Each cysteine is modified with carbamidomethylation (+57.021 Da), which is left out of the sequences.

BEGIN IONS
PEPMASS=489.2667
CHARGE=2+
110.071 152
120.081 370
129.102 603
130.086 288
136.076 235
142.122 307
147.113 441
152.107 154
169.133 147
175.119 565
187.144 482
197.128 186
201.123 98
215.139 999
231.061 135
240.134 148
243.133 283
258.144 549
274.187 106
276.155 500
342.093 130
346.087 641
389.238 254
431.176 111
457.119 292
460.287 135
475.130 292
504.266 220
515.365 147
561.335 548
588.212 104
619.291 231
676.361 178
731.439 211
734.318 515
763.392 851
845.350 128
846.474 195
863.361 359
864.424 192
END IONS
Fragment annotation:
| m/z | ion |
|---|---|
| 175.119 | y1 |
| 274.187 | y2 |
| 460.287 | y4 |
| 561.335 | y5 |
| 676.361 | y6 |
| 763.392 | y7 |
| 215.139 | b2 |
| 197.128 | b2-H2O |
| 187.144 | a2 |
Sequence: LTSDTSVVR
Reliability: confident, 99%
PTMs: none; Formula: C40H72N12O16; Calculated mass: 976.5189 Da; Share of listed intensity explained: 32%; Bond coverage: 6 of 8; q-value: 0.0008; Observed mass: 976.519 Da

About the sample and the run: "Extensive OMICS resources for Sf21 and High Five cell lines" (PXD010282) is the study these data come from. Organisms in this study: Spodoptera frugiperda and Trichoplusia ni. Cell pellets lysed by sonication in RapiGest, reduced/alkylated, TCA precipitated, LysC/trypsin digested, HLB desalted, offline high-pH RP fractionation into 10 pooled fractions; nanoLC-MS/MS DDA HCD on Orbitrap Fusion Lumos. Recorded for this sample: strain: Sf21; material: cells; extract: tryptic peptides, high pH reversed-phase prefractionated; method: MaxQuant Andromeda peak list, HCD FTMS. Proteins were cut into peptides with trypsin. Fragment m/z values are singly charged equivalents where a charge could be assigned, and as recorded otherwise.